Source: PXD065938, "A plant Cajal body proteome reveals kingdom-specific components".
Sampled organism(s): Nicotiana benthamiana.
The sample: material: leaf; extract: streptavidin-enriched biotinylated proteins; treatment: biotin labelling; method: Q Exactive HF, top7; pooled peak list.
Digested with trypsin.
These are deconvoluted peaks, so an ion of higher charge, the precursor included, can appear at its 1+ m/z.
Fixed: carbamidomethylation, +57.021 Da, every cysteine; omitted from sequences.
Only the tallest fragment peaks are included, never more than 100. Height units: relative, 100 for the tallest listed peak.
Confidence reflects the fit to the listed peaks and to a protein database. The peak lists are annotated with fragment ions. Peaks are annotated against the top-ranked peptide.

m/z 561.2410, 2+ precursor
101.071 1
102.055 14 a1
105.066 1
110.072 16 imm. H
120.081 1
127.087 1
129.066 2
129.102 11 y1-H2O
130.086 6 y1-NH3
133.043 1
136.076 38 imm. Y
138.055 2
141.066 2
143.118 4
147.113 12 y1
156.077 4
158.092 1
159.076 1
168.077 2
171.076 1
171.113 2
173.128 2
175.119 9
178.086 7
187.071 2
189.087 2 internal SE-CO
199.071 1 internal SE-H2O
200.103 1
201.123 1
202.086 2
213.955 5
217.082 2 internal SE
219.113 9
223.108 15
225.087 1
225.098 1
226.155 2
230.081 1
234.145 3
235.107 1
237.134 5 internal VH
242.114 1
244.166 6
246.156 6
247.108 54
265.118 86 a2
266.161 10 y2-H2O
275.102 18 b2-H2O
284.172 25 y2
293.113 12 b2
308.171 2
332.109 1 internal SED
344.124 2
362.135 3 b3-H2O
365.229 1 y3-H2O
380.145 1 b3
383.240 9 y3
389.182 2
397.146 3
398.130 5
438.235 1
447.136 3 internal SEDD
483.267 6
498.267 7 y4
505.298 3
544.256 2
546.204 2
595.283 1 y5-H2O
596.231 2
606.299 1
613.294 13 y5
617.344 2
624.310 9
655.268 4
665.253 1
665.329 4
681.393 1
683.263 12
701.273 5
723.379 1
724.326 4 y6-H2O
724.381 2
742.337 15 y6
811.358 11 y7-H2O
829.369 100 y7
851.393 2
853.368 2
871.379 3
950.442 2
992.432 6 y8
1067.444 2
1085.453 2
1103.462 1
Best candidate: [+42.0106]-SYSEDDVHK
Confidence: 90%
Runners-up: none
Chemical formula: C47H68N12O20
Theoretical neutral mass: 1120.4673 Da
Mass error: +0.1 ppm
Intensity explained: 64%
Bonds covered: 8 of 8
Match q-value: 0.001
Measured neutral mass: 1120.467 Da
Residues the ladder does not order: none